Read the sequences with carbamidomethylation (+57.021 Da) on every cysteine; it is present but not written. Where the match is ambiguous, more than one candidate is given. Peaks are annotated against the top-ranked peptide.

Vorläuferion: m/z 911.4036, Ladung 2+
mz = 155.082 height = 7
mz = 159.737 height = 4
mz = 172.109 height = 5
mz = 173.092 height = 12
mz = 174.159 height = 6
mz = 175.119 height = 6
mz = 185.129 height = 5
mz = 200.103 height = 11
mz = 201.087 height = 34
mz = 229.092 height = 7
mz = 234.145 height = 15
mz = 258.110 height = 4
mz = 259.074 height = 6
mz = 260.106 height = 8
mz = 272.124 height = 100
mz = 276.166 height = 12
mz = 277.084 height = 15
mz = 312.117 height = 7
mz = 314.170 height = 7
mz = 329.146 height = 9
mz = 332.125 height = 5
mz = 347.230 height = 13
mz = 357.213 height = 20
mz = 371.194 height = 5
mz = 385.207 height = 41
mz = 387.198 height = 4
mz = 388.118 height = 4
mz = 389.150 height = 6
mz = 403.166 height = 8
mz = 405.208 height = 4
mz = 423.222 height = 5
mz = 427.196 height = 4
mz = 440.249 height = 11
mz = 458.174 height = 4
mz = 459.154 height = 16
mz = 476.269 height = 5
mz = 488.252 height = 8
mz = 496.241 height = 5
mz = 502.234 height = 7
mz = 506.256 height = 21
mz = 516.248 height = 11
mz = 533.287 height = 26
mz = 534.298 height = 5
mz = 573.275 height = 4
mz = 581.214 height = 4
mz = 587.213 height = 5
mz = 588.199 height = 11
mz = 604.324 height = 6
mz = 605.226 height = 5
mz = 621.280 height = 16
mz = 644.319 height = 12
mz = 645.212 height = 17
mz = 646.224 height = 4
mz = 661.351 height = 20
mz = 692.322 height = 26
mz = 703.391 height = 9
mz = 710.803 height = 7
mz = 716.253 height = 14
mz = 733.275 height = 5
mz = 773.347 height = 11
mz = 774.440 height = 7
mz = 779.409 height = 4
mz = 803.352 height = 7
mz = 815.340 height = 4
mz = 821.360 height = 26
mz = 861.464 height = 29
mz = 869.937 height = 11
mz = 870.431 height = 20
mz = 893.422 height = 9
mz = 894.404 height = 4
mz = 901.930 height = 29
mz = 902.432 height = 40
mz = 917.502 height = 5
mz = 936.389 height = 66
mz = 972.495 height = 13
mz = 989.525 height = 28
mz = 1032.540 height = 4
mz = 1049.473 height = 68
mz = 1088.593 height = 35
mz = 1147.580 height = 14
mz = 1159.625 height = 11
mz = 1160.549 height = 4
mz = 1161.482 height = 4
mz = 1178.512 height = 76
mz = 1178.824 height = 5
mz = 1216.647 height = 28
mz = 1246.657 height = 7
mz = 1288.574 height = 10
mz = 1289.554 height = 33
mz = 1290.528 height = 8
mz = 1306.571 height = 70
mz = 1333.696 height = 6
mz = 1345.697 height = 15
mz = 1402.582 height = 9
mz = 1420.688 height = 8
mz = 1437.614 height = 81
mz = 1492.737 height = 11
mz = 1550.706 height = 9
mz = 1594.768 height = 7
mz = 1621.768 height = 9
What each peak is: 173.092 a2 | 175.119 y1 | 185.129 int(AL) | 201.087 b2 | 258.110 int(QE) | 260.106 int(MQ) | 272.124 b3 | 276.166 y2 | 314.170 int(EAL) | 357.213 a4 | 371.194 int(QEL) | 385.207 b4 | 387.198 y3-18 | 389.150 int(MQE) | 405.208 y3 | 488.252 a5 | 502.234 int(LMQE) | 506.256 y4 | 516.248 b5 | 621.280 y5 | 692.322 y6 | 710.803 y12-17^2 | 773.347 b7 | 803.352 y7-18 | 821.360 y7 | 936.389 y8 | 1049.473 y9 | 1161.482 y10-17 | 1178.512 y10 | 1288.574 y11-18 | 1289.554 y11-17 | 1306.571 y11 | 1437.614 y12 | 1550.706 y13
Proposed peptides:
#1 AEALMQELDEADTETR: 90%
Modified residues: none | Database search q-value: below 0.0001 | Observed mass: 1820.793 Da
Probably co-isolated: NNSSSSVDDTIVALNMR, charge 2, m/z 911.93; its peaks: 229.092 b2 | 533.287 y4 | 604.324 y5 | 703.391 y6 | 1147.580 y10 | 1594.768 y15

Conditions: Taxon: Cricetulus griseus. Conditions of this sample: strain: CHO-K1 (monoclonal antibody producing); material: cells; medium: SFM-II; treatment: 37 °C (no shift). Digestion enzyme: trypsin. Setup: Orbitrap Eclipse, HCD.